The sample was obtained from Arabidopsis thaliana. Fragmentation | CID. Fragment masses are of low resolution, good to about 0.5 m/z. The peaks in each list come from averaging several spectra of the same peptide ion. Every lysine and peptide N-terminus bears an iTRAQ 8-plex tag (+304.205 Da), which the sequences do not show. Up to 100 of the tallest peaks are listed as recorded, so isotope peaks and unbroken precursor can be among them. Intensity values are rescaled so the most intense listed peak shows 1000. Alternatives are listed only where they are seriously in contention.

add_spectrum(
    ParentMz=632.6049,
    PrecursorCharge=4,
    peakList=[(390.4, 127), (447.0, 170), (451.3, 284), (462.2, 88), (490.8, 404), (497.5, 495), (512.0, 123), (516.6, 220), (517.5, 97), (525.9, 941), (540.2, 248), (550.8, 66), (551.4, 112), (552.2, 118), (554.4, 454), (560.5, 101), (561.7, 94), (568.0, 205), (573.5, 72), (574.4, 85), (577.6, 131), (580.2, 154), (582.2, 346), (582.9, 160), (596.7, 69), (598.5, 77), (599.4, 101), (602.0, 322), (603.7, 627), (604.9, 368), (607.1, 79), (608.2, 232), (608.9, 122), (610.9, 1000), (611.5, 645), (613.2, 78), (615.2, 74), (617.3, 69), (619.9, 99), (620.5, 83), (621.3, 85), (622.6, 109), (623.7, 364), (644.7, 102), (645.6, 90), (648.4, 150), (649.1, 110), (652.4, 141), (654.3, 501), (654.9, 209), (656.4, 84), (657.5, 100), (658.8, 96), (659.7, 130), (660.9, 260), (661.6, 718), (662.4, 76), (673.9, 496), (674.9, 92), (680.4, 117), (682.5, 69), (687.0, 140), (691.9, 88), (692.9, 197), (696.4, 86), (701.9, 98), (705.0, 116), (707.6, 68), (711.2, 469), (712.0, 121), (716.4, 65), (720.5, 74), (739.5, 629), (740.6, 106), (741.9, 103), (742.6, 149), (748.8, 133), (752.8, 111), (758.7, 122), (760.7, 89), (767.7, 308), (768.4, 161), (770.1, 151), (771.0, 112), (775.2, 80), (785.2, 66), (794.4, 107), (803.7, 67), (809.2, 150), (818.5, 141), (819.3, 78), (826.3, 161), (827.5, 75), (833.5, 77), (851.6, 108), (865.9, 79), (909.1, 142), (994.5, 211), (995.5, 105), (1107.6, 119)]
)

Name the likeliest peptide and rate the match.
AGYDDPAIVTGIGTIDGKR
Probability: 99%

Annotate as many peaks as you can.
610.9 -> y9(2+) | 525.9 -> y7(2+) | 661.6 -> y10(2+) | 739.5 -> b12(2+) | 603.7 -> b9(2+) | 654.3 -> b10(2+) | 673.9 -> b11-18(2+) | 497.5 -> y6(2+) | 711.2 -> y11(2+) | 767.7 -> y12(2+) | 994.5 -> b7 | 826.3 -> b5 | 909.1 -> y15(2+) | 818.5 -> b14(2+) | 1107.6 -> b8 | 851.6 -> y14(2+) | 995.5 -> b7 iso1 | 827.5 -> b5 iso1

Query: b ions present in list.
b5, b7, b8, b9, b10, b12 and b14.

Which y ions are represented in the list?
y6, y7, y9, y10, y11, y12, y14 and y15.

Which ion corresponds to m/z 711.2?
What appears at m/z 711.2 is y11(2+), namely the last 11 residues (VTGIGTIDGKR), charge 2+.